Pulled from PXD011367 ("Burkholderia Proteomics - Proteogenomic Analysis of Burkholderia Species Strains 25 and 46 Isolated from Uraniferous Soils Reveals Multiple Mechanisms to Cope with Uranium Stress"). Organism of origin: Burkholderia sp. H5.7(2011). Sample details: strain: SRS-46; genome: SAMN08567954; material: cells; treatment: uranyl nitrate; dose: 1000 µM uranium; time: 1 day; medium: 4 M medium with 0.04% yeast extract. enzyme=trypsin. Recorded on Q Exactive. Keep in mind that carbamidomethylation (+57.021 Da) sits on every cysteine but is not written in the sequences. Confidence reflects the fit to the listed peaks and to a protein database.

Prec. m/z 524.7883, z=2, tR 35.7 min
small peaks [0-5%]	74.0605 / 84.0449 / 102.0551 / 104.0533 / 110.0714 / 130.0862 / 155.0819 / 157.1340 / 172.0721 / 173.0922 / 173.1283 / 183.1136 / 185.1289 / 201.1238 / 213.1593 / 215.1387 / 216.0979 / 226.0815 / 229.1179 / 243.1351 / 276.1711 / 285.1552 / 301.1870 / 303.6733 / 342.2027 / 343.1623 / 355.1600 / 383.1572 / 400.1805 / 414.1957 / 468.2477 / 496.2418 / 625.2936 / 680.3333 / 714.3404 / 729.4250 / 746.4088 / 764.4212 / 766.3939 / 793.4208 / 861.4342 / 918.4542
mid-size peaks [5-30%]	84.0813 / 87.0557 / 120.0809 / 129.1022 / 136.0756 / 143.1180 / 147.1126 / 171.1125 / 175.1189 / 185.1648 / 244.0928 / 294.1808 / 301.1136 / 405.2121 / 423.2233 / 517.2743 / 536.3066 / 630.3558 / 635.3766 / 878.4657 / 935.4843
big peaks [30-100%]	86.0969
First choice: LGNEVIEFK - 99%
Mods: none; Formula: C48H77N11O15; Explained intensity: 82%; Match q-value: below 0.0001; Observed mass: 1047.562 Da; Order not fixed by the main ion series: none
Marked peaks: L/I immonium at 86.10; y(2) at 294.18; y(8) at 935.48; y(1)-H2O at 129.10; y(4) at 536.31; b(2) at 171.11; y(5) at 635.38; y(1) at 147.11; F immonium at 120.08; K-NH3 immonium at 84.08; y(3) at 423.22; y(3)-H2O at 405.21; N immonium at 87.06; a(2) at 143.12; y(7) at 878.47; internal VI-CO at 185.16; internal NE at 244.09; internal GNE at 301.11; internal NEV at 343.16; y(6) at 764.42; y(8)-NH3 at 918.45; internal GNEV at 400.18; E-H2O immonium at 84.04; b(3) at 285.16; y(1)-NH3 at 130.09; b(4) at 414.20; E immonium at 102.06; internal VI at 213.16; internal IE at 243.14; internal EVI at 342.20; y(8)++ at 468.25; internal NE-CO at 216.10; internal GN at 172.07; b(5)-NH3 at 496.24; y(2)-H2O at 276.17; y(7)-NH3 at 861.43; internal EV-CO at 201.12; y(6)-H2O at 746.41; internal IE-CO at 215.14; internal NE-H2O at 226.08; internal EV at 229.12